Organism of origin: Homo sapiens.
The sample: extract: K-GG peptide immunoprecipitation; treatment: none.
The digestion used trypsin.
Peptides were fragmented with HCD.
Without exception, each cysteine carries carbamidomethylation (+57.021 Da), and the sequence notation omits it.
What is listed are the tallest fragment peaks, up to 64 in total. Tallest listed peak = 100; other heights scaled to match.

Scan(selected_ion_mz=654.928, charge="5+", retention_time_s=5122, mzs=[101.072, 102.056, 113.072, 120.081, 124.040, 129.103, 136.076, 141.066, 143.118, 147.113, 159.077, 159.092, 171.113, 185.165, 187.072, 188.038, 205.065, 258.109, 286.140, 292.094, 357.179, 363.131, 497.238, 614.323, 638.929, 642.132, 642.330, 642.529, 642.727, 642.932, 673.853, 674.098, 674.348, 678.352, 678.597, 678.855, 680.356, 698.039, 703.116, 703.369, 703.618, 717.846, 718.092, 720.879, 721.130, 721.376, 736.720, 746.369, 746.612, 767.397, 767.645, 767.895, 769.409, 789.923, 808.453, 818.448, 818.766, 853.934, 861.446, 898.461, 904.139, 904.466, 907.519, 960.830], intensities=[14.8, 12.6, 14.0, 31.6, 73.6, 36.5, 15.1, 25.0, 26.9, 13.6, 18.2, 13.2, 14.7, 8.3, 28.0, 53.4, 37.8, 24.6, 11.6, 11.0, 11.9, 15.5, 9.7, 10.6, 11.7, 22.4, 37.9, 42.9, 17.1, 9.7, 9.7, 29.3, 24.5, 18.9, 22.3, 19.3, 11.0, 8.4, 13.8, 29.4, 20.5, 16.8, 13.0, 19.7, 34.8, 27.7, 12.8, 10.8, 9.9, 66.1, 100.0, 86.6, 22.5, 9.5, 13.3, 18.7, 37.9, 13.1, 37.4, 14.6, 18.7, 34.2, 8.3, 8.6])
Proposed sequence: GM[+15.9949]GEAVQEFVDKEEKDAIEELVKYQLEK [high]
Modifications: oxidation on M2 | Chemical formula: C143H228N34O51S | Calculated mass: 3269.6013 Da | Intensity explained: 33% | Neutral mass: 3269.604 Da | Order not fixed by the main ion series: G1-M2, G3-E4, A5-V6, V10-D11, K12-L21, Y24-E27
Peak assignments: 101.072: Q immonium; 102.056: E immonium; 120.081: F immonium; 129.103: y1-H2O; 136.076: Y immonium; 141.066: b2-CH4SO; 147.113: y1; 205.065: b2; 497.238: b6-CH4SO; 642.132: p-CH4SO^5; 642.330: p-CH4SO^5 iso1; 642.529: p-CH4SO^5 iso2; 642.727: p-CH4SO^5 iso3; 680.356: y5; 698.039: y17^3; 769.409: y19^3; 808.453: y6; 818.448: y20^3; 861.446: y21^3; 904.139: y22^3; 904.466: y22^3 iso1; 907.519: y7; 960.830: y24^3